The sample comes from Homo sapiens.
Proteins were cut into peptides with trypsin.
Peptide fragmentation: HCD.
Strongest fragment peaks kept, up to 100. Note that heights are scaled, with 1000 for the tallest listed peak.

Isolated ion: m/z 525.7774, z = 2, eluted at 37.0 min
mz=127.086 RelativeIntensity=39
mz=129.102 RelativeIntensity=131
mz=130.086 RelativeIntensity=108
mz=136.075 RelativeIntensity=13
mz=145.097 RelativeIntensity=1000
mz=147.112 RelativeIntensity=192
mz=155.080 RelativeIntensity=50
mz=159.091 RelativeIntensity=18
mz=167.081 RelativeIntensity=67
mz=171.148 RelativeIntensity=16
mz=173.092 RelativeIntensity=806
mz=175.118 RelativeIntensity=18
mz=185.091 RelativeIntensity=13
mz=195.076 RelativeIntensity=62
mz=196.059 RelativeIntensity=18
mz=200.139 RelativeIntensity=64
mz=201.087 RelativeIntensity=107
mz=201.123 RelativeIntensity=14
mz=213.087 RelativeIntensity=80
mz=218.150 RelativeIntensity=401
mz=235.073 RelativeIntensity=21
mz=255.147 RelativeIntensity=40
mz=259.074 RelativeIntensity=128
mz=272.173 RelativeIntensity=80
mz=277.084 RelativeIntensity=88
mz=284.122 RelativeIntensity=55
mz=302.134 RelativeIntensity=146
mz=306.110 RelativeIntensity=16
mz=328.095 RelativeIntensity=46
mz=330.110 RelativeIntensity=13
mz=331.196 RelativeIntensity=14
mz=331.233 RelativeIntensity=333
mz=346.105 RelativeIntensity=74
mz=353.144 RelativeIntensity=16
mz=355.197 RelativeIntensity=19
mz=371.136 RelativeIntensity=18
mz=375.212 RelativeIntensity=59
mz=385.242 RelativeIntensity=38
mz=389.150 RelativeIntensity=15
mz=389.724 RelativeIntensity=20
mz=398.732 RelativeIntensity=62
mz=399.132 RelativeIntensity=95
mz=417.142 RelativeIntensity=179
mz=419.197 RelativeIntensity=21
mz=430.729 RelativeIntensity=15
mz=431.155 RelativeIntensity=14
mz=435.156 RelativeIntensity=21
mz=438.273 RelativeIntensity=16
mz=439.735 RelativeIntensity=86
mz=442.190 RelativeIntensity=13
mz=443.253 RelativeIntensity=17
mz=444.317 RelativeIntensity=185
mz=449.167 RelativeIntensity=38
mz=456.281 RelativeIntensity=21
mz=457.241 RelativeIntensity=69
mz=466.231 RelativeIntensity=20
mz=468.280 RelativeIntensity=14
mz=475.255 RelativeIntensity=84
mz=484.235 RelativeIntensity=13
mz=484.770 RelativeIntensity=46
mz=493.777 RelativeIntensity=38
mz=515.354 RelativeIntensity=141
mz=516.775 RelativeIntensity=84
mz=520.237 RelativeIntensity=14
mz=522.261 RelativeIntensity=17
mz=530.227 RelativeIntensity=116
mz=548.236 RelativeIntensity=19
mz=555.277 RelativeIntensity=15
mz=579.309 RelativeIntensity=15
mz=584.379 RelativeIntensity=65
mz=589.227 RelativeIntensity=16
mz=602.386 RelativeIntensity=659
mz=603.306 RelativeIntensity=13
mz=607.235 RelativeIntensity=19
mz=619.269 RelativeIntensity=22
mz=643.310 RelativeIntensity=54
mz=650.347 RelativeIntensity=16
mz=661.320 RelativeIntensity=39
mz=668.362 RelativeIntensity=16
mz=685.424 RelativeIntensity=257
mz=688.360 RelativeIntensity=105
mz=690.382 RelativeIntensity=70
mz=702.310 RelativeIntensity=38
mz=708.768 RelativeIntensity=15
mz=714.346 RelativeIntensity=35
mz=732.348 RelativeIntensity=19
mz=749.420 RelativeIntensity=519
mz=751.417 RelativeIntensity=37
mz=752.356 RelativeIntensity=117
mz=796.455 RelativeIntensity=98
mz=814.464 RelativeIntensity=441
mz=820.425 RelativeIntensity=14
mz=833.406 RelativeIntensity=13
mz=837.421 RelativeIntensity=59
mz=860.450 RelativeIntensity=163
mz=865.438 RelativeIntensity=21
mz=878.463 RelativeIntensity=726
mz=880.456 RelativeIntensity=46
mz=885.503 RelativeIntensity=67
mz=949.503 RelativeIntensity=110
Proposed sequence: TAEM(+15.99)SALLAK, very high
PTMs: oxidation on M4 | Chemical formula: C44H79N11O16S | Precursor error: -2.3 ppm | Bonds covered: 9 of 9 | Species: Homo sapiens | Residues the ladder does not order: none
Fragment assignments:
* 145.097 = a2
* 173.092 = b2
* 878.463 = y8
* 602.386 = y6
* 749.420 = y7
* 814.464 = y8-CH4SO
* 218.150 = y2
* 331.233 = y3
* 685.424 = y7-CH4SO
* 147.112 = y1
* 444.317 = y4
* 860.450 = y8-H2O
* 302.134 = b3
* 515.354 = y5
* 129.102 = y1-H2O
* 259.074 = internal EM(+15.99)-H2O
* 949.503 = y9
* 130.086 = y1-NH3
* 201.087 = internal AE
* 277.084 = internal EM(+15.99)
* 439.735 = y8(2+)
* 516.775 = p-H2O(2+)
* 475.255 = y9(2+)
* 885.503 = y9-CH4SO
* 584.379 = y6-H2O
* 200.139 = y2-H2O
* 375.212 = y7(2+)
* 284.122 = b3-H2O
* 155.080 = b2-H2O
* 702.310 = b7-H2O
* 493.777 = p-CH4SO(2+)
* 449.167 = b4
* 385.242 = internal SALL
* 235.073 = internal M(+15.99)S
* 419.197 = internal M(+15.99)SAL
* 435.156 = internal AEM(+15.99)S
* 607.235 = b6
* 443.253 = y9-CH4SO(2+)
* 306.110 = internal M(+15.99)SA
* 589.227 = b6-H2O
* 430.729 = y8-H2O(2+)
* 431.155 = b4-H2O
* 201.123 = y2-NH3
* 833.406 = b8